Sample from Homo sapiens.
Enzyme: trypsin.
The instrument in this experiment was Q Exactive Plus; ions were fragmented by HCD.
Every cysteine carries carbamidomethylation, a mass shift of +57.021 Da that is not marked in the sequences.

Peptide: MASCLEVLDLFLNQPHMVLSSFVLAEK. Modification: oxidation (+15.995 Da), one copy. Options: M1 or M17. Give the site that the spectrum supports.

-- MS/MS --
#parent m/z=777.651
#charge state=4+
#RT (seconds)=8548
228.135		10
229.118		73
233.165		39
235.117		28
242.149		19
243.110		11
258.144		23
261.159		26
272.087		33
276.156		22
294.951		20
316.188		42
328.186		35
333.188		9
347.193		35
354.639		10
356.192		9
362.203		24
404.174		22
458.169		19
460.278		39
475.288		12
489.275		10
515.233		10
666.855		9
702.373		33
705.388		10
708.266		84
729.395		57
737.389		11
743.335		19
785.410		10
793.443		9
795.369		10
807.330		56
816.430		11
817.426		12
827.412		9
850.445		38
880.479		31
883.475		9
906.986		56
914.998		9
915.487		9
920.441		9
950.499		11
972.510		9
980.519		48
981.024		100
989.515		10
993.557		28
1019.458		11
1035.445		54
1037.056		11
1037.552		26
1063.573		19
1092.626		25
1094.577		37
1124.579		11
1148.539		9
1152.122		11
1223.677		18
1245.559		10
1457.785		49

Localization to M1 is in line with b6 at 708.266, y13^2 at 729.395 and b7 at 807.330; localization to M17 is not. M1 is the site: M[Oxidation]ASCLEVLDLFLNQPHMVLSSFVLAEK.

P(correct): 99%
Interpreted peaks: 276.156 = y2, 347.193 = y3, 460.278 = y4, 793.443 = y7, 880.479 = y8, 993.557 = y9, 1092.626 = y10, 1223.677 = y11, 1457.785 = y13, 729.395 = y13^2, 850.445 = y15^2, 906.986 = y16^2, 980.519 = y17^2, 1037.056 = y18^2, 1094.577 = y19^2, 708.266 = b6, 807.330 = b7, 1035.445 = b9, 1148.539 = b10, 258.144 = y2-H2O, 743.335 = b7-CH4SO, 228.135 = internal LN, 229.118 = internal EV, 233.165 = internal LF-CO, 235.117 = internal PH, 243.110 = internal NQ, 261.159 = internal LF, 328.186 = internal VLD, 356.192 = internal LNQ, 981.024 = y17^2 13C, 1037.552 = y18^2 13C